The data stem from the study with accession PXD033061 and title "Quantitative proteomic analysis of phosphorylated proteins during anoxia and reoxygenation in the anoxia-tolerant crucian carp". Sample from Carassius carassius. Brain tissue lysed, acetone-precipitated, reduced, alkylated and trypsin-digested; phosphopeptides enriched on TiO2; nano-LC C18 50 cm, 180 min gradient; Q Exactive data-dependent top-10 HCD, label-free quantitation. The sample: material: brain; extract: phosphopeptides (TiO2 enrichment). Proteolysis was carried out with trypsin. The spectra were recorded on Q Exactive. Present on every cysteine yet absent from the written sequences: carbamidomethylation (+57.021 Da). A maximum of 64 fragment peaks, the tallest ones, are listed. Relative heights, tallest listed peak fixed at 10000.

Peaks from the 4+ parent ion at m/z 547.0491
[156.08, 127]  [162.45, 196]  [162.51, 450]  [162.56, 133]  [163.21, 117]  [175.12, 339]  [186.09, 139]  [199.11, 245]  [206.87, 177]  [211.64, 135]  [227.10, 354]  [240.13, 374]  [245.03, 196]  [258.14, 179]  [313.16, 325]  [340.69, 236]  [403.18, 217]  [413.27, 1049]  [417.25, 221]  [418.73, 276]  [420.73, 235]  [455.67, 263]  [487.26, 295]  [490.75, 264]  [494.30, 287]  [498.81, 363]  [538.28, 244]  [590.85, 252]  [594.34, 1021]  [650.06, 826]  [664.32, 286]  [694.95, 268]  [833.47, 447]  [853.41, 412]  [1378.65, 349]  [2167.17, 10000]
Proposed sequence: EKEKEPEKPEKPEILSFK
Conf.: 60%
Not ruled out: anything else (confidence 40%)
Precursor neutral mass: 2184.167 Da
Identified fragments: 494.30 -> y4; 833.47 -> y7; 417.25 -> y7(2+); 594.34 -> y10(2+); 258.14 -> b2; 240.13 -> b2-18; 490.75 -> b8-18(2+)